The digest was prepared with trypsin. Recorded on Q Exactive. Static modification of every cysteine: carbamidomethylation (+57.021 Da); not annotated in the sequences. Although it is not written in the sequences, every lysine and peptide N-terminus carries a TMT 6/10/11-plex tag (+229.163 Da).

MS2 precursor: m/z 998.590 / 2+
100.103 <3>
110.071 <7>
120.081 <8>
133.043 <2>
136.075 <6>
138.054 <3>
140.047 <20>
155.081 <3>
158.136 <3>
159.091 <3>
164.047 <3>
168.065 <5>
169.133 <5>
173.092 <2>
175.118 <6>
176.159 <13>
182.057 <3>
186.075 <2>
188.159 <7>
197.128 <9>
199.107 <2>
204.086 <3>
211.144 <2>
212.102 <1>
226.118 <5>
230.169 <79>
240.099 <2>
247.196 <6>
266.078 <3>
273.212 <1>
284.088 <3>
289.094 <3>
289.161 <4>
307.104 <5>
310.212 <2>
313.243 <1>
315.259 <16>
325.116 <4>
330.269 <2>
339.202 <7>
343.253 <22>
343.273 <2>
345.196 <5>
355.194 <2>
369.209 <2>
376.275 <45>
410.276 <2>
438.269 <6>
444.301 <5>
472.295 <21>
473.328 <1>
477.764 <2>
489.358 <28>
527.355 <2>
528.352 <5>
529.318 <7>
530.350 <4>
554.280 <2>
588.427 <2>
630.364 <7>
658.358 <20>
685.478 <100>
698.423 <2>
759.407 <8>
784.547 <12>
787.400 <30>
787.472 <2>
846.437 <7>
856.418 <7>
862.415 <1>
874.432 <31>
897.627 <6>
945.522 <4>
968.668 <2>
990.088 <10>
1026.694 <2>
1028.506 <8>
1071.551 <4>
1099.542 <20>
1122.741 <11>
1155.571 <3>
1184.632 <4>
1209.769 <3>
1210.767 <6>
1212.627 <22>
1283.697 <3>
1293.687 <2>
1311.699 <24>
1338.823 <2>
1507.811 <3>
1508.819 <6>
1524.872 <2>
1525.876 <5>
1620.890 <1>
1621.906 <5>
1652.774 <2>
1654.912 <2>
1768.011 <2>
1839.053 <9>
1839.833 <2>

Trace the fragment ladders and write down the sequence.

The 2+ precursor ion, m/z 998.590, has neutral mass 1995.165 Da.

Start at 19.018 (water plus a proton) and follow the y series from the C-terminus:
y1 376.275: +357.257 = K(+229.16)
y2 489.358: +113.083 = L/I
y3 588.427: +99.069 = V
y4 685.478: +97.051 = P
y5 784.547: +99.069 = V
y6 897.627: +113.080 = L/I
y7 968.668: +71.041 = A
y9 1122.741: +154.073 = a mass that would fit G + P
y10 1209.769: +87.028 = S
y11 1338.823: +129.054 = E
y13 1524.872: +186.049 = a mass that would fit A + D, or E + G
End of the y ladder to MH+: 471.30 = a mass that would fit E + L/I, after taking off the terminal +229.16

b ions, from the N-terminus, starting at a proton (1.007):
b1 343.253: +342.246 = L/I with the terminal +229.16
b2 472.295: +129.042 = E
b3 529.318: +57.023 = G
b4 658.358: +129.040 = E
b5 787.400: +129.042 = E
b6 874.432: +87.032 = S
b8 1028.506: +154.074 = a mass that would fit G + P
b9 1099.542: +71.036 = A
b10 1212.627: +113.085 = L/I
b11 1311.699: +99.072 = V
b13 1507.811: +196.112 = a mass that would fit P + V
b14 1620.890: +113.079 = L/I
Delta (MH+ - H2O - last b): 357.27 = K(+229.16)

These singly charged ions give only part of the sequence: LEGEES(154.074 Da)ALVPVLK. I and L are not distinguished.

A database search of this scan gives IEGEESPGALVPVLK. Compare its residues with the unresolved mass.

154.074 Da is PG, whose residues add up to 154.074.
Calculated mass 1995.166 Da; observed 1995.165 Da.

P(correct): 99%
Fragment ions:
- y1, 376.28
- y2, 489.36
- y3, 588.43
- y4, 685.48
- y5, 784.55
- y6, 897.63
- y7, 968.67
- y9, 1122.74
- y10, 1209.77
- y11, 1338.82
- y13, 1524.87
- b1, 343.25
- b2, 472.30
- b3, 529.32
- b4, 658.36
- b5, 787.40
- b6, 874.43
- b8, 1028.51
- b9, 1099.54
- b10, 1212.63
- b11, 1311.70
- b13, 1507.81
- b14, 1620.89
- b6-H2O, 856.42
- b11-H2O, 1293.69
- a1, 315.26
- a2, 444.30
- a4, 630.36
- a5, 759.41
- a6, 846.44
- a9, 1071.55
- a10, 1184.63
- a11, 1283.70
- int(PG), 155.08
- int(VP-CO), 169.13
- int(VP), 197.13
- int(PGA), 226.12
- int(LVP), 310.21
- int(PGAL), 339.20
- int(PGALV), 438.27
- whole tag, 230.17